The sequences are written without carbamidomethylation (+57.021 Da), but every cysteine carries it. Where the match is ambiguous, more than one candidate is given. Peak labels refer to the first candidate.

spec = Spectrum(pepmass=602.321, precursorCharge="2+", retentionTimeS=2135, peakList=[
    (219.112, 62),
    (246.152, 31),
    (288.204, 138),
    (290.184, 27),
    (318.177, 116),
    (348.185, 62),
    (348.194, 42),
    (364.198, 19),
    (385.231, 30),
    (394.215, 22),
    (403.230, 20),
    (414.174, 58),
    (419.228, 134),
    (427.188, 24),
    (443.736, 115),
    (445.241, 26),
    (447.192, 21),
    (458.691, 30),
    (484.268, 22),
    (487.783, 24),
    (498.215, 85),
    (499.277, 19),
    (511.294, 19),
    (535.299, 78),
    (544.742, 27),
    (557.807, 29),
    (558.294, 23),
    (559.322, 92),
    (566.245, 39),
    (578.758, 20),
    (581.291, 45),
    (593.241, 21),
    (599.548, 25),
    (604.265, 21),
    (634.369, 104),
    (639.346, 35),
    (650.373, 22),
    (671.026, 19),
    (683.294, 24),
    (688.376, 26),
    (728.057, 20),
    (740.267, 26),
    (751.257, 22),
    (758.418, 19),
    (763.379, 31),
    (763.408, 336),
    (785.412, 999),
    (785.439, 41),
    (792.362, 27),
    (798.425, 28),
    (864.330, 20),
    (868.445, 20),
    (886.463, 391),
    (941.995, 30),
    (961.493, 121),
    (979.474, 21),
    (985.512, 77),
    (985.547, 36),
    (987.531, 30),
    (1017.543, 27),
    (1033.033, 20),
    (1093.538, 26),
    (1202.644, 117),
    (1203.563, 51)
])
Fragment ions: y2+ +LR 288.204 | y3+ +D 403.230 | y5+ +GV 559.322 | y6+ +E 688.376 | y7+ +P 785.412 | y8+ +T 886.463 | y8++ 443.736 | y9+ +V 985.547 | b2+ +AF 219.112 | b3+ +V 318.177 | b4+ +T 419.228 | y8-H2O+ 868.445 | y9-H2O++ 484.268 | y10-H2O++ 557.807 | y10-NH3++ 558.294 | a3+ 290.184 | internal FVT 348.194 | internal FVTP 445.241
Call: AFVTPEGVDLR
Confidence in the match: 0.99
PTMs: none
Backbone bonds with an ion: 7 of 10
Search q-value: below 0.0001
Protein match: RDD family membrane protein (CCNA_00604, A0A0H3C5U9)
Position in protein: 14-24
Neutral mass: 1202.627 Da
Order not shown by the fragments: A1-F2, G7-V8, L10-R11

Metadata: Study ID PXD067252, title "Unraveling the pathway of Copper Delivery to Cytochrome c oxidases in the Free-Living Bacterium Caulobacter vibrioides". Organism: Caulobacter vibrioides NA1000. Experimental condition: strain: NA1000; material: whole cells. Enzymatic digestion was performed using trypsin. The data come from timsTOF Pro.